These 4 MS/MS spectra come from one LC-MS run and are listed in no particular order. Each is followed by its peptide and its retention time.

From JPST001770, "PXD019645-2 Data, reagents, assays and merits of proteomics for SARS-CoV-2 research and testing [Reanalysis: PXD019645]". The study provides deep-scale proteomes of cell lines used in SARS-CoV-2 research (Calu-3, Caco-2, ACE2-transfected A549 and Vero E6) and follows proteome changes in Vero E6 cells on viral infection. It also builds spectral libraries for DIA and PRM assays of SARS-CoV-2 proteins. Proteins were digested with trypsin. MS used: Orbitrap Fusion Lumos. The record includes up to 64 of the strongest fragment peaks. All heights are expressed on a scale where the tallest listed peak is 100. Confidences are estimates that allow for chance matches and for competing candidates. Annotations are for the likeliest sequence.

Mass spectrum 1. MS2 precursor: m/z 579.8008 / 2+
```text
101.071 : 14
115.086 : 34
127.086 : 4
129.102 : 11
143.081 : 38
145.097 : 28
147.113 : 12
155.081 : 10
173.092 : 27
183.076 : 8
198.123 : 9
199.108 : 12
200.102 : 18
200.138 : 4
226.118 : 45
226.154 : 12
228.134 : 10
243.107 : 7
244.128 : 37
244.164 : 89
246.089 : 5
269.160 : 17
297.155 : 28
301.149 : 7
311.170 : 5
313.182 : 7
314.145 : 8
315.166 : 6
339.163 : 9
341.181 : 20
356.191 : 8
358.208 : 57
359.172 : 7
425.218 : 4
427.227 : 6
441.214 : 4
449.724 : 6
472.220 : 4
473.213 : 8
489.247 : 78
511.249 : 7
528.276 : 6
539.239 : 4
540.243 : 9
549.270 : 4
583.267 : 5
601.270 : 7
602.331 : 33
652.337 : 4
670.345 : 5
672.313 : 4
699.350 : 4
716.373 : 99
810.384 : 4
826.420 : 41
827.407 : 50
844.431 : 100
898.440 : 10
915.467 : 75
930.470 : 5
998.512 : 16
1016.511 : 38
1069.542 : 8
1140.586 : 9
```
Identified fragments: 147.113 y1 | 244.164 y2 | 358.208 y3 | 489.247 y4 | 602.331 y5 | 716.373 y6 | 844.431 y7 | 915.467 y8 | 1016.511 y9 | 143.081 b2 | 244.128 b3 | 315.166 b4 | 670.345 b7 | 129.102 y1-H2O | 226.154 y2-H2O | 341.181 y3-NH3 | 472.220 y4-NH3 | 699.350 y6-NH3 | 827.407 y7-NH3 | 898.440 y8-NH3 | 449.724 y8-NH3^2 | 998.512 y9-H2O | 1069.542 y10-H2O | 226.118 b3-H2O | 297.155 b4-H2O | 540.243 b6-NH3 | 652.337 b7-H2O | 115.086 a2 | 145.097 internal-AT-CO | 155.081 internal-AT-H2O | 173.092 internal-AT | 200.102 internal-AQ | 200.138 internal-NI-CO | 228.134 internal-NI | 243.107 internal-QN | 246.089 internal-MN | 301.149 internal-TAQ | 314.145 internal-AQN | 356.191 internal-QNI | 359.172 internal-NIM | 427.227 internal-AQNI | 473.213 internal-NIMN | 101.071 immonium Q
Suggested sequence: AATAQNIMNPK
Probability: 0.99
RT (min): 5.9

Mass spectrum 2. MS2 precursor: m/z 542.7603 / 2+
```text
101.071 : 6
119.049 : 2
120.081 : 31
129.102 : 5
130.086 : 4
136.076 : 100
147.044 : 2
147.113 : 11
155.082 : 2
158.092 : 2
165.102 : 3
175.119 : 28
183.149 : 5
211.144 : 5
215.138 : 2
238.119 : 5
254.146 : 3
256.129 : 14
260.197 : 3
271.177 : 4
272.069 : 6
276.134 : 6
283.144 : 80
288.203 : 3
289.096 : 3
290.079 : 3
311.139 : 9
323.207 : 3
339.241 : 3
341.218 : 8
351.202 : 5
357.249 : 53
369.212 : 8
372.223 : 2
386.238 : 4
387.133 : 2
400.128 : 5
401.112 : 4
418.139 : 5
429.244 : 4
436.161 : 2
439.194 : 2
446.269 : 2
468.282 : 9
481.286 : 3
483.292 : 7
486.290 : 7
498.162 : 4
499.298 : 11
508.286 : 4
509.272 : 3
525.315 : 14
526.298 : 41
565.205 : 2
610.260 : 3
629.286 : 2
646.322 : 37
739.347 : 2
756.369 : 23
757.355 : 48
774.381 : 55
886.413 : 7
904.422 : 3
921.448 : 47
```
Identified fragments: 147.113 y1 | 260.197 y2 | 357.249 y3 | 486.290 y4 | 646.322 y5 | 774.381 y6 | 921.448 y7 | 311.139 b2 | 439.194 b3 | 129.102 y1-H2O | 130.086 y1-NH3 | 339.241 y3-H2O | 468.282 y4-H2O | 756.369 y6-H2O | 757.355 y6-NH3 | 904.422 y7-NH3 | 283.144 a2 | 183.149 internal-PL-CO | 211.144 internal-PL | 272.069 internal-C[Carbamidomethyl]E-H2O | 276.134 internal-FQ | 289.096 internal-QC[Carbamidomethyl] | 290.079 internal-C[Carbamidomethyl]E | 387.133 internal-C[Carbamidomethyl]EP | 400.128 internal-QC[Carbamidomethyl]E-H2O | 418.139 internal-QC[Carbamidomethyl]E | 436.161 internal-FQC[Carbamidomethyl] | 565.205 internal-FQC[Carbamidomethyl]E | 101.071 immonium Q | 120.081 immonium F | 136.076 immonium Y
Suggested sequence: YFQC[Carbamidomethyl]EPLK
Probability: 0.99
RT (min): 7.4

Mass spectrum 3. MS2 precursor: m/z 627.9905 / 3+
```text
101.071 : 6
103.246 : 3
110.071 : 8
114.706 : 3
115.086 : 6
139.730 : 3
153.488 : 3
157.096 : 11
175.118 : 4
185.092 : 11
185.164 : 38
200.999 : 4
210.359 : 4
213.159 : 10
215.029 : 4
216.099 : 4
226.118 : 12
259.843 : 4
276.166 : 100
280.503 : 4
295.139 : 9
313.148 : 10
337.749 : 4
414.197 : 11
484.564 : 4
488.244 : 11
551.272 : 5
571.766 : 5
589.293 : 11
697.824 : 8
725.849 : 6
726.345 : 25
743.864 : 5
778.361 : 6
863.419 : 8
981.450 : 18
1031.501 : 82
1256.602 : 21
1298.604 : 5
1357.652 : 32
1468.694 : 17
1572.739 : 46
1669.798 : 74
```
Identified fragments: 175.118 y1 | 276.166 y2 | 488.244 y4 | 589.293 y5 | 726.345 y6 | 863.419 y7 | 1031.501 y9 | 1256.602 y11 | 1357.652 y12 | 1572.739 y14 | 1669.798 y15 | 213.159 b2 | 571.766 y10-NH3^2 | 1468.694 y13-NH3 | 778.361 y14-NH3^2 | 185.164 a2 | 157.096 internal-PS-CO | 185.092 internal-PS | 216.099 internal-SQ | 226.118 internal-PQ | 295.139 internal-PSQ-H2O | 313.148 internal-PSQ | 414.197 internal-PSQT | 101.071 immonium Q | 110.071 immonium H
Suggested sequence: VLPSQTPQPAHHTPDTR
Probability: 0.99
RT (min): 4.5

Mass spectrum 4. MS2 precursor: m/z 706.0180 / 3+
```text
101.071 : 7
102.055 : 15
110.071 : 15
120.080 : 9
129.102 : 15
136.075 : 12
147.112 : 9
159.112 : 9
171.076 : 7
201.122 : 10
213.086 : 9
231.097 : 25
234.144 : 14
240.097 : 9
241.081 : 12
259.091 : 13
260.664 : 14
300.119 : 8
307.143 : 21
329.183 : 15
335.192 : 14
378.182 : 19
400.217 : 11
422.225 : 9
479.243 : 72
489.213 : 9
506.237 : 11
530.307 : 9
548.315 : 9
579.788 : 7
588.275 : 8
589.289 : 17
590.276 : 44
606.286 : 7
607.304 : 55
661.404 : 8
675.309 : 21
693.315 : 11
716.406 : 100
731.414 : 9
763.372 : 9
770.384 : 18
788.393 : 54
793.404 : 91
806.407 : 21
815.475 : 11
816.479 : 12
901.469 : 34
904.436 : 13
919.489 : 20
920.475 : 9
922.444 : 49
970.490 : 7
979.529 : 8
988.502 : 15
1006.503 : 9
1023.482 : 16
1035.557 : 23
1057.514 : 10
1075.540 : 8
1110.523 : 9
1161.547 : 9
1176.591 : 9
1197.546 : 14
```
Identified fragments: 147.112 y1 | 234.144 y2 | 335.192 y3 | 422.225 y4 | 479.243 y5 | 607.304 y6 | 793.404 y8 | 922.444 y9 | 1023.482 y10 | 1110.523 y11 | 1197.546 y12 | 259.091 b2 | 606.286 b5 | 693.315 b6 | 806.407 b7 | 919.489 b8 | 1006.503 b9 | 129.102 y1-H2O | 589.289 y6-H2O | 590.276 y6-NH3 | 904.436 y9-H2O | 920.475 y18-H2O^2 | 241.081 b2-H2O | 588.275 b5-H2O | 675.309 b6-H2O | 788.393 b7-H2O | 901.469 b8-H2O | 988.502 b9-H2O | 1075.540 b10-H2O | 1176.591 b11-H2O | 102.055 a1 | 231.097 a2 | 201.122 internal-SI | 548.315 internal-PLHSI | 661.404 internal-PLHSII | 101.071 immonium Q | 110.071 immonium H
Suggested sequence: EEPLHSIISSTESVQGSTSK
Probability: 0.99
RT (min): 9.9